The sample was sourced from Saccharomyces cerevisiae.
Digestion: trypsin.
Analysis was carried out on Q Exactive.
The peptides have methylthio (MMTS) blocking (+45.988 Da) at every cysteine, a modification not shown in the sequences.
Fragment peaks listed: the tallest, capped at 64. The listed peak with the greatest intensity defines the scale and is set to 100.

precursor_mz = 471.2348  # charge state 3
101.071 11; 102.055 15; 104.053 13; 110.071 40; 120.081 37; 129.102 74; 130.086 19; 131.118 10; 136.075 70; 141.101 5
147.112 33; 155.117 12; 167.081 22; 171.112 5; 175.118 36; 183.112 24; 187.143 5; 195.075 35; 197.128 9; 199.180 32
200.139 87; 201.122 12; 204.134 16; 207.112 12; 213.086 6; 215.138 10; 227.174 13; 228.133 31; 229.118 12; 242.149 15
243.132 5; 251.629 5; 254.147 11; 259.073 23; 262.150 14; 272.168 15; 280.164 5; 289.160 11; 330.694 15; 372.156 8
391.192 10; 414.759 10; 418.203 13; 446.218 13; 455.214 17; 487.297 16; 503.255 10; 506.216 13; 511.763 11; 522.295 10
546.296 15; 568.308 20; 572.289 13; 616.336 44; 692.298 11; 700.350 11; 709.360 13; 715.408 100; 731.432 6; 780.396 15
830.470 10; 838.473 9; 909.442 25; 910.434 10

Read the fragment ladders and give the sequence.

The precursor at m/z 471.2348, charge 3+, has a neutral mass of 1410.683 Da.

The y series is read from the C-terminus and starts from water plus a proton (19.018):
y1 175.118: +156.100 = R
y2 289.160: +114.042 = N
y3 418.203: +129.043 = E
y4 546.296: +128.093 = K
y5 709.360: +163.064 = Y
y6 780.396: +71.036 = A
y7 909.442: +129.046 = E
MH+ exceeds the last y ion by 502.25, corresponding to a gap, not read here

Result: [502.25 Da]EAYKENR, incomplete where a mass is shown.

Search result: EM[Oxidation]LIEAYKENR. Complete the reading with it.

502.25: EM[Oxidation]LI, 502.246 by calculation
The peptide's calculated mass is 1410.681 Da.

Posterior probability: 99%
Peak labels:
Imm-Y	136.075
y1	175.118
y7	909.442
b2-H2O	259.073
y9(2+)	568.308
a1	102.055
y4	546.296
y6	780.396
Imm-M	104.053
y3	418.203
y7-H2O(2+)	446.218
y5	709.360
y2	289.160
y8(2+)	511.763
b4	503.255
b3-H2O	372.156
b2-CH4SO	213.086